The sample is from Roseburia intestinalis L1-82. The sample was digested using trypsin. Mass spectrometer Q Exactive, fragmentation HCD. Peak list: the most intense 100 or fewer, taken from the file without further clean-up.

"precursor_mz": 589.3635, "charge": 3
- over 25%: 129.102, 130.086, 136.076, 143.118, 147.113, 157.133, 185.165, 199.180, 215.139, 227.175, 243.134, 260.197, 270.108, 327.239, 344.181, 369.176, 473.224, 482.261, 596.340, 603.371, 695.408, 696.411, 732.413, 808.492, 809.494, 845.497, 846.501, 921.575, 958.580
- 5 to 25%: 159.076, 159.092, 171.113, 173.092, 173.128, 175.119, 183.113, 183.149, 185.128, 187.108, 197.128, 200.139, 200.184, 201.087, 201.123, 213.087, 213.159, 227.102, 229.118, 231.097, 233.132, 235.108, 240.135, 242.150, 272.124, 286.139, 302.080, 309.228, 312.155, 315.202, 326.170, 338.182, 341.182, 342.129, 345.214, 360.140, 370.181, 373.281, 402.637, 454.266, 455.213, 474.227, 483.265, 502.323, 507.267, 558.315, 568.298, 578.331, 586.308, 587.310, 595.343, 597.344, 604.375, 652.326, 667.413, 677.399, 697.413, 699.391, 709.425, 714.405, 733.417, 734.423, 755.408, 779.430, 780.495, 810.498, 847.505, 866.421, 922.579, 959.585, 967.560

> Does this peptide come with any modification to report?
No modifications to list.

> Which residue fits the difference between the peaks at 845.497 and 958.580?
The observed gap, 113.083, agrees with the residue mass of leucine or isoleucine (L/I), 113.084.

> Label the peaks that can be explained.
y1-H2O 129.102 | y1-NH3 130.086 | y1 147.113 | y2 260.197 | internal-PGD 270.108 | internal-GDV 272.124 | b3-H2O 309.228 | internal-LET-H2O 326.170 | b3 327.239 | internal-ETE-H2O 342.129 | internal-LET 344.181 | internal-ETE 360.140 | internal-VPGD 369.176 | internal-VPGD M+1 370.181 | y3 373.281 | internal-LETE 473.224 | internal-LETE M+1 474.227 | internal-PGDVL 482.261 | internal-PGDVL M+1 483.265 | y4 502.323 | b6-H2O 578.331 | internal-PGDVLI 595.343 | b6 596.340 | b6 M+1 597.344 | y5 603.371 | y5 M+1 604.375 | a7 667.413 | b7-H2O 677.399 | b7 695.408 | b7 M+1 696.411 | b7 M+2 697.413 | y6-H2O 714.405 | y6 732.413 | y6 M+1 733.417 | y6 M+2 734.423 | a8 780.495 | b8 808.492 | b8 M+1 809.494 | b8 M+2 810.498 | y7 845.497 | y7 M+1 846.501 | y7 M+2 847.505 | b9 921.575 | b9 M+1 922.579 | y8 958.580 | y8 M+1 959.585

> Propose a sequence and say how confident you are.
KVVPGDVLILETEIIK, 99%

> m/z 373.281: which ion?
m/z 373.281 = y3; the last 3 residues (IIK), charge 1+.

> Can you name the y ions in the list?
y1, y2, y3, y4, y5, y6, y7 and y8.

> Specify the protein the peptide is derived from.
3-hydroxyacyl-[acyl-carrier-protein] dehydratase (fabZ, C7G5K8), residues 119 to 134.

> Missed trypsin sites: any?
1, namely after K1.